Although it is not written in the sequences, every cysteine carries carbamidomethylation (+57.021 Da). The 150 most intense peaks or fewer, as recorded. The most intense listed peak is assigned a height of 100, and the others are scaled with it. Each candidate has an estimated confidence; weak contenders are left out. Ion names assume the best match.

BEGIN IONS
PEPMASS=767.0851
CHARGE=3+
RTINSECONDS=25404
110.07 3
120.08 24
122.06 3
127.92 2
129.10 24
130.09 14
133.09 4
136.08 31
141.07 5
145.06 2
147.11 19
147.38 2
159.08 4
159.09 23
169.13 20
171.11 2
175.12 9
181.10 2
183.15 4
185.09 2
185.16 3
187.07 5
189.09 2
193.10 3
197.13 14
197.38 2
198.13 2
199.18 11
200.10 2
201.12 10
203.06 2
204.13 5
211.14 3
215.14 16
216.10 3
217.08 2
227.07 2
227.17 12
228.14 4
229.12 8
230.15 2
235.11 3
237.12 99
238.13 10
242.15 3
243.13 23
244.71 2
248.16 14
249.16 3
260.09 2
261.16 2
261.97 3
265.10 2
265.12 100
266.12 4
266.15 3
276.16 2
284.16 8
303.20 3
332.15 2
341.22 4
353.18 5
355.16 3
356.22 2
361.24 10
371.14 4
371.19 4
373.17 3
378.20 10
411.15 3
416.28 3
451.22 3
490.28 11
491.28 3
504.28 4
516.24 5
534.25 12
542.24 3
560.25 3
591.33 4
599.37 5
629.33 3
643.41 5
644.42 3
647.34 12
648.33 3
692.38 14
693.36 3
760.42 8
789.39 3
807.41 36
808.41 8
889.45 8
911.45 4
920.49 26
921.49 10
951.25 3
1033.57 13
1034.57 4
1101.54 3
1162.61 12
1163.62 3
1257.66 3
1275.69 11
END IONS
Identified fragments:
* 147.11 = y1
* 248.16 = y2
* 361.24 = y3
* 490.28 = y4
* 591.33 = y5
* 692.38 = y6
* 807.41 = y7
* 920.49 = y8
* 1033.57 = y9
* 1162.61 = y10
* 1275.69 = y11
* 265.12 = b2
* 378.20 = b3
* 911.45 = b8
* 129.10 = y1-H2O
* 130.09 = y1-NH3
* 230.15 = y2-H2O
* 789.39 = y7-H2O
* 1257.66 = y11-H2O
* 237.12 = a2
* 169.13 = internal PV-CO
* 183.15 = internal IP-CO
* 189.09 = internal DT-CO
* 197.13 = internal PV
* 199.18 = internal LL-CO
* 201.12 = internal LD-CO
* 211.14 = internal IP
* 215.14 = internal LT
* 217.08 = internal DT
* 227.17 = internal LL
* 229.12 = internal LD
* 243.13 = internal LE
* 266.15 = internal PVS-H2O
* 284.16 = internal PVS
* 332.15 = internal TTE
* 356.22 = internal LLE
* 371.19 = internal PVSS
* 451.22 = internal SSYL
* 534.25 = internal PVSSY
* 647.34 = internal PVSSYL
* 136.08 = Y immonium
* 198.13 = internal PV isotope
* 238.13 = a2 isotope
* 266.12 = b2 isotope
* 491.28 = y4 isotope
* 808.41 = y7 isotope
* 921.49 = y8 isotope
* 1034.57 = y9 isotope
* 1163.62 = y10 isotope
Suggested sequence: TYIPVSSYLLEILDTTELTK
Confidence: very strong
Modifications: none; Calculated monoisotopic mass: 2298.2246 Da; Precursor error: +3.8 ppm; Cleavages seen: 14 of 19; From protein: Uncharacterized protein (TRIADDRAFT_57673, B3S038); Residues the ladder does not order: T1-Y2, P4-Y8

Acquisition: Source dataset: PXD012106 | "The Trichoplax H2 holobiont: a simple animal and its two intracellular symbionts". Sample organism: Trichoplax sp. H2. The sample: material: whole animals. Proteolysis was carried out with trypsin. Instrument and fragmentation method: Q Exactive, HCD.